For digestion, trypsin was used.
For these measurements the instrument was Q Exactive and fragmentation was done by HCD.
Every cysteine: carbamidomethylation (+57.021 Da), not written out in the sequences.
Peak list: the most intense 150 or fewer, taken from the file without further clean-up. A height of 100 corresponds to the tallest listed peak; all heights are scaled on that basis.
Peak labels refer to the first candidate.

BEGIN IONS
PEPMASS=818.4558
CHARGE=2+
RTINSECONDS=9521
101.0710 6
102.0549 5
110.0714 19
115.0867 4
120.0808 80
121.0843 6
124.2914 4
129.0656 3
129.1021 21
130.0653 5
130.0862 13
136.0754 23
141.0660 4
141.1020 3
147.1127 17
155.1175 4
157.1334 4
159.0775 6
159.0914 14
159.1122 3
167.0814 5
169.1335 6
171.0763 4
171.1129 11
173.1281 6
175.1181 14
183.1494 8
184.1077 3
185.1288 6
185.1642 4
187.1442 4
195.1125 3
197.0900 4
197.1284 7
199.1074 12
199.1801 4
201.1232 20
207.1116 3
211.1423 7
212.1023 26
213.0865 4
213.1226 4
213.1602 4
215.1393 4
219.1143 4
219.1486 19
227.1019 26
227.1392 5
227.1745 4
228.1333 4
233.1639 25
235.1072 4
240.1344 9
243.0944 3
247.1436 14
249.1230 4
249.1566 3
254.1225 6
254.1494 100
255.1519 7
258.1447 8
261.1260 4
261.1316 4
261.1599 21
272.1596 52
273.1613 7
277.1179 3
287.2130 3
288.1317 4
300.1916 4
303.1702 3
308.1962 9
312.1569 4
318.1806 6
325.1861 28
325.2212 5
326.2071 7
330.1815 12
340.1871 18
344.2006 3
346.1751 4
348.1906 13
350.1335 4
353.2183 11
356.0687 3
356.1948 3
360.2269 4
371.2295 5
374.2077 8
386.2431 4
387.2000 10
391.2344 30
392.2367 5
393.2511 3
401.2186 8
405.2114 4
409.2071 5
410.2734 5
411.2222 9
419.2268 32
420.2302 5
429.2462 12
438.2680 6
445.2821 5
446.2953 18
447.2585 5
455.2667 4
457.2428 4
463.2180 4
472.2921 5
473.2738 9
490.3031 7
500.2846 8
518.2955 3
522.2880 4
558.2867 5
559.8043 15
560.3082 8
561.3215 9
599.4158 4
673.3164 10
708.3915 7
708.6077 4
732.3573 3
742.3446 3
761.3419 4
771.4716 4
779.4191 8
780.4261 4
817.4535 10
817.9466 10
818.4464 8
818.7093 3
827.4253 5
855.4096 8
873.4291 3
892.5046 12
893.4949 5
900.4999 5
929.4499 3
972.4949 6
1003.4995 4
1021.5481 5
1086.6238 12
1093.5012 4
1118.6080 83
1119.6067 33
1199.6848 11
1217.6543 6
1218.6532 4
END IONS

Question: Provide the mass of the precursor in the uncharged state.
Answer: Neutral mass: 1634.897 Da; formula: (m/z − 1.00728) × 2.

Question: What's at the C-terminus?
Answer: Residue: lysine (K).

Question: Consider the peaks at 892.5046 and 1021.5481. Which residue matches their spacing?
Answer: Taking the difference yields 129.0435, in agreement with glutamate (E), residue mass 129.0426.

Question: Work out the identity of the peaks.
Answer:
102.0549  imm. E
120.0808  imm. F
121.0843  imm. F+i
129.1021  y1-H2O
130.0862  y1-NH3
141.0660  b2-H2O
147.1127  y1
159.0775  b2
254.1494  b3-H2O
255.1519  b3-H2O+i
272.1596  b3
273.1613  b3+i
300.1916  internal SLV
330.1815  internal SLF-H2O
340.1871  internal PEL
348.1906  internal SLF
350.1335  internal FDS
360.2269  internal LFV
391.2344  a4
392.2367  a4+i
401.2186  b4-H2O
411.2222  internal PELA
419.2268  b4
420.2302  b4+i
446.2953  y4
447.2585  internal SLFV
463.2180  internal FDSL
490.3031  a5
500.2846  b5-H2O
518.2955  b5
558.2867  internal PELAF
559.8043  y10^2
560.3082  y10^2+i
561.3215  y5
673.3164  internal PELAFD
708.3915  y6
779.4191  y7
780.4261  y7+i
818.4464  prec^2
892.5046  y8
1021.5481  y9
1118.6080  y10
1119.6067  y10+i
1199.6848  y11-H2O
1217.6543  y11
1218.6532  y11+i

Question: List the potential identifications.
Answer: ASLFVPELAFDSLVK
Posterior probability: 0.99

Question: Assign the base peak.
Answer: What appears at m/z 254.1494 is b3-H2O, namely the first 3 residues (ASL), charge 1+ after loss of water.

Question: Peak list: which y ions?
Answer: y1, y4, y5, y6, y7, y8, y9, y10 and y11.